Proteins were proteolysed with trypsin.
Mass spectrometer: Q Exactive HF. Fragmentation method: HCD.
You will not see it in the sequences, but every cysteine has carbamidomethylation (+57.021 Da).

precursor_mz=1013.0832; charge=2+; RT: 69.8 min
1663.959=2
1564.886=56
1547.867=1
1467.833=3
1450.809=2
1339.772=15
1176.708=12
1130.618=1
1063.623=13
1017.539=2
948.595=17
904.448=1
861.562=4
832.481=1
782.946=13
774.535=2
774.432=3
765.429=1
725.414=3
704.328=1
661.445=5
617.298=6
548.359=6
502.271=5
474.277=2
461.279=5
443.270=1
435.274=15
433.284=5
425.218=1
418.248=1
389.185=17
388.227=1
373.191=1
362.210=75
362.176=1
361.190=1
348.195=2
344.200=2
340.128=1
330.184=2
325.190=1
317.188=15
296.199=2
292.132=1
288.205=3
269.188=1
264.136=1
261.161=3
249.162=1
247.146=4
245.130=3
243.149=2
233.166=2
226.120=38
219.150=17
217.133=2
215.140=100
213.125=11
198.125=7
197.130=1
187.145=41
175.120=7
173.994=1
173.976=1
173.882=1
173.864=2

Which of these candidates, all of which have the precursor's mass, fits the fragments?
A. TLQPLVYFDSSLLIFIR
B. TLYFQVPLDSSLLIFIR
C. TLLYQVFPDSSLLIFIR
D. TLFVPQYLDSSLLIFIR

Best fit: D
A count of matched b and y ions gives 10 for A, 11 for B, 10 for C and 19 for D.

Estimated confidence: 0.99
Annotated peaks: y1 = 175.120, a2 = 187.145, b2-H2O = 197.130, internal PQ-CO = 198.125, b2 = 215.140, internal FV-CO = 219.150, internal PQ = 226.120, internal LF-CO = 233.166, internal FV = 247.146, internal LF = 261.161, internal QY-CO = 264.136, y2 = 288.205, internal QY = 292.132, internal VPQ = 325.190, b3-H2O = 344.200, b3 = 362.210, internal PQY = 389.185, y3-NH3 = 418.248, a4 = 433.284, y3 = 435.274, b4-H2O = 443.270, b4 = 461.279, internal PQYL = 502.271, y4 = 548.359, internal PQYLD = 617.298, y5 = 661.445, internal PQYLDS = 704.328, y12-H2O^2+ = 725.414, y13-NH3^2+ = 774.432, y6 = 774.535, y13^2+ = 782.946, y14^2+ = 832.481, y7 = 861.562, y8 = 948.595, y9 = 1063.623, y10 = 1176.708, y11 = 1339.772, y12-NH3 = 1450.809, y12 = 1467.833, y13-NH3 = 1547.867, y13 = 1564.886, y14 = 1663.959